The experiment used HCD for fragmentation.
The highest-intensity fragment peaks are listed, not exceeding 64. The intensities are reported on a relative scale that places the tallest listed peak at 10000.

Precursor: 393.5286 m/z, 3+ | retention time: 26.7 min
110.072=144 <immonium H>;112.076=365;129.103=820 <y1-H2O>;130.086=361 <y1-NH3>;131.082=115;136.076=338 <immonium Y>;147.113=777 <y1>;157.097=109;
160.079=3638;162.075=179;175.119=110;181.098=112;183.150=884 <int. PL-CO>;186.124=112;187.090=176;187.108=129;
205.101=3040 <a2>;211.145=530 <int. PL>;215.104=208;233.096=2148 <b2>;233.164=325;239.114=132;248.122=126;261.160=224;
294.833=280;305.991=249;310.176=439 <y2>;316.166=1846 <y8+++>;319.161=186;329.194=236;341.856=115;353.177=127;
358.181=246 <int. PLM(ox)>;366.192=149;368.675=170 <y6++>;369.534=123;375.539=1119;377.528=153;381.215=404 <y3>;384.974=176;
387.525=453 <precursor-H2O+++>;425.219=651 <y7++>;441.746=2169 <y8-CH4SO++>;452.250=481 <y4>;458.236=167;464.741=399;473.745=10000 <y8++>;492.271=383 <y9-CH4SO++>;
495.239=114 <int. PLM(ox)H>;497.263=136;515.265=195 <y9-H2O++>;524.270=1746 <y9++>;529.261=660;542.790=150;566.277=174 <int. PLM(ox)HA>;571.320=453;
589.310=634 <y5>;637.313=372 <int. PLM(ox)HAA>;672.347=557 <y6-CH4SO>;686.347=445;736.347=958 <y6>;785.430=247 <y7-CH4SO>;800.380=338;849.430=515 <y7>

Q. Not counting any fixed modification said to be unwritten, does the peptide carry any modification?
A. Modified: yes (oxidation on M5).

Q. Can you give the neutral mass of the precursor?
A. First m/z − 1.00728, then × 3: 1177.564 Da.

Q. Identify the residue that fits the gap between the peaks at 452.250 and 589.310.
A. A difference of 137.060 is observed; it matches histidine (H), residue mass 137.059.

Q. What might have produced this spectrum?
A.
1) MTPLM(ox)HAAYK [99%]